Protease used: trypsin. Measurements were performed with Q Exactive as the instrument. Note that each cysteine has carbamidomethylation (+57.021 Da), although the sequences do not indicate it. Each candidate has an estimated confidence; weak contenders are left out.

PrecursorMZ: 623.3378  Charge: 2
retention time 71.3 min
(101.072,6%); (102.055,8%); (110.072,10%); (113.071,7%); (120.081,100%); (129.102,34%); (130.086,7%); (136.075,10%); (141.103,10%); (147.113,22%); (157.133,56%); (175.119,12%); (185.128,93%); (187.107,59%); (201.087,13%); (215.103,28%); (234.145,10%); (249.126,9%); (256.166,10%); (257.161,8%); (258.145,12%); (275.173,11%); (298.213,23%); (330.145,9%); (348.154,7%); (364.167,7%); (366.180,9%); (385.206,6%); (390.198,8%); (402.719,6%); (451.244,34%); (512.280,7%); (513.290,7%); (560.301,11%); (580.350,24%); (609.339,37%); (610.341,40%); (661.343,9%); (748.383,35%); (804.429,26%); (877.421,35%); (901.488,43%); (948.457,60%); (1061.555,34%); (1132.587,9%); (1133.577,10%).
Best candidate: IALAESTGLDQK
Confidence: favoured
Runners-up: LALAESTGLDQK (outside chance)
Fragment assignments (best match): 147.11 is y1; 275.17 is y2; 390.20 is y3; 560.30 is y5; 661.34 is y6; 748.38 is y7; 877.42 is y8; 948.46 is y9; 1061.56 is y10; 1132.59 is y11; 185.13 is b2; 298.21 is b3; 129.10 is y1-H2O; 130.09 is y1-NH3; 257.16 is y2-H2O; 258.15 is y2-NH3; 366.18 is y7-NH3^2+; 157.13 is a2; 201.09 is AE internal; 256.17 is ALA internal; 385.21 is ALAE internal; 101.07 is immonium Q; 102.06 is immonium E